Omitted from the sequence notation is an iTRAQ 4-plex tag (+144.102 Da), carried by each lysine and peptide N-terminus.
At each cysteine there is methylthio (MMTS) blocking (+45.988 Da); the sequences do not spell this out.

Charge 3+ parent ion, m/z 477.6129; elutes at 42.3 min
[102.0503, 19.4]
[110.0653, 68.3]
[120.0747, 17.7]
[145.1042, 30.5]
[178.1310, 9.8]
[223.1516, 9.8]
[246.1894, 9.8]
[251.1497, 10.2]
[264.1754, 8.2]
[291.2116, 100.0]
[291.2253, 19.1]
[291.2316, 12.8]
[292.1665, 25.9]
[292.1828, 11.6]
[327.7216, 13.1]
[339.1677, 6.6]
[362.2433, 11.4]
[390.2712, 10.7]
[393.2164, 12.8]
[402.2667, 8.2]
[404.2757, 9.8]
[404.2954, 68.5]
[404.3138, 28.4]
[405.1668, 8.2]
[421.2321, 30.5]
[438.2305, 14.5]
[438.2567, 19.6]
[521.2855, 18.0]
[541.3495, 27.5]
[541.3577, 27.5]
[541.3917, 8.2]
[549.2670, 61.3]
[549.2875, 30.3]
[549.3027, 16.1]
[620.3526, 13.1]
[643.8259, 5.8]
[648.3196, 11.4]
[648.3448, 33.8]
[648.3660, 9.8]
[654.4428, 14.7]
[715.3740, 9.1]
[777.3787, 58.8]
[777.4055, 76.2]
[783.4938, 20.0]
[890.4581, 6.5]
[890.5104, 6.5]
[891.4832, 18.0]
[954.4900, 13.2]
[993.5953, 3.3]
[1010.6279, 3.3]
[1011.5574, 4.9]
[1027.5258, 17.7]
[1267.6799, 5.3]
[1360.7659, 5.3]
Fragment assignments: 291.21 y1 +K, 404.30 y2 +L, 541.36 y3 +H, 654.44 y4 +I, 327.72 y4++, 783.49 y5 +E, 1010.63 y7 +QV, 292.18 b1 +F, 549.29 b3 +EQ, 648.34 b4 +V, 777.38 b5 +E, 890.46 b6 +I, 1027.53 b7 +H, 993.60 y7-NH3, 521.29 a3, 620.35 a4
Likeliest peptide: FEQVEIHLK
Reliability: high, 99%
Monoisotopic mass: 1429.8173 Da; Mass error: -0.3 ppm; Matched intensity: 39%; Neutral mass: 1429.817 Da; Order not fixed by the main ion series: none

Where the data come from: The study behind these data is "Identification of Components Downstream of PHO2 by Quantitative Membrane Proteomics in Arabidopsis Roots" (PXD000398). The sample was sourced from Arabidopsis thaliana. The sample: material: root; fraction: SCX fraction 48. The enzyme used for digestion was trypsin. Data were collected on TripleTOF 5600.